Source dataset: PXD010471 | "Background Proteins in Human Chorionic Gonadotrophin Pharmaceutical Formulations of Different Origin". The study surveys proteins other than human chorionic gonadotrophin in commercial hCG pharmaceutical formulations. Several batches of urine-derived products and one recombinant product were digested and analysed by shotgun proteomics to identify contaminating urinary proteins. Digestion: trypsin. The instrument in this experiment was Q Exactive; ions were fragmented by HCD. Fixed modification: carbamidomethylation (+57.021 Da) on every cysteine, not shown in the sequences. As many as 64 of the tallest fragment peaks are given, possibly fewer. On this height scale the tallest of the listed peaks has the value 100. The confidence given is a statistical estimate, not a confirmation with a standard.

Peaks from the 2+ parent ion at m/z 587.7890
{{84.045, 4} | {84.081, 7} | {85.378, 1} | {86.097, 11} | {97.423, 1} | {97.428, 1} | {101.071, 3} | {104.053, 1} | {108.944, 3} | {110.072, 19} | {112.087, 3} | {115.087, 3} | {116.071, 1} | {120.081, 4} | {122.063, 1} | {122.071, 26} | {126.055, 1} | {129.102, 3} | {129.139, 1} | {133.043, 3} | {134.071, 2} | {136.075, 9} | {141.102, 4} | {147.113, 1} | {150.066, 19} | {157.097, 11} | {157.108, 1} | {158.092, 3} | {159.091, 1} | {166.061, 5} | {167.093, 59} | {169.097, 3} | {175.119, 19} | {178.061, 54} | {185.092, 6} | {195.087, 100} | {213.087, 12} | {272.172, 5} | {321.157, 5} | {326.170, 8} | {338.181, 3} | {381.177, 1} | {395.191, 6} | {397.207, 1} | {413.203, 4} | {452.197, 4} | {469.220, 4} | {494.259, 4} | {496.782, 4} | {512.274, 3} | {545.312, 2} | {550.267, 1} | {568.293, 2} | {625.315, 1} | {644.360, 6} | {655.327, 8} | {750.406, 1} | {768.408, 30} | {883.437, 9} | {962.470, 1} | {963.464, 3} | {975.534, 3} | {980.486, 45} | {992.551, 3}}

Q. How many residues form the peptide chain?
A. 10 amino acid residues.

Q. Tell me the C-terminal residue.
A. R, that is, arginine.

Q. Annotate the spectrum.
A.
86.10: immonium L/I
104.05: immonium M
110.07: immonium H
112.09: immonium R-NH3
136.08: immonium Y
157.11: y1-H2O
158.09: y1-NH3
167.09: a2
175.12: y1
185.09: internal PD-CO
195.09: b2
213.09: internal PD
321.16: y2-NH3
326.17: internal PDL
338.18: y2
413.20: internal PDLS
452.20: y3-NH3
469.22: y3
512.27: internal PDLSV
550.27: y9-H2O^2
568.29: y4
655.33: y5
750.41: y6-H2O
768.41: y6
883.44: y7
962.47: y8-H2O
963.46: y8-NH3
980.49: y8

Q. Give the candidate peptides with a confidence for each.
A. GHPDLSVMYR
Confidence in the match: very strong

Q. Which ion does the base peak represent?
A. Ion: b2. m/z: 195.087. Corresponds to the first 2 residues (GH), charge 1+.

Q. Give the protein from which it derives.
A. Follistatin-related protein 3 (FSTL3, O95633), residues 155 to 164.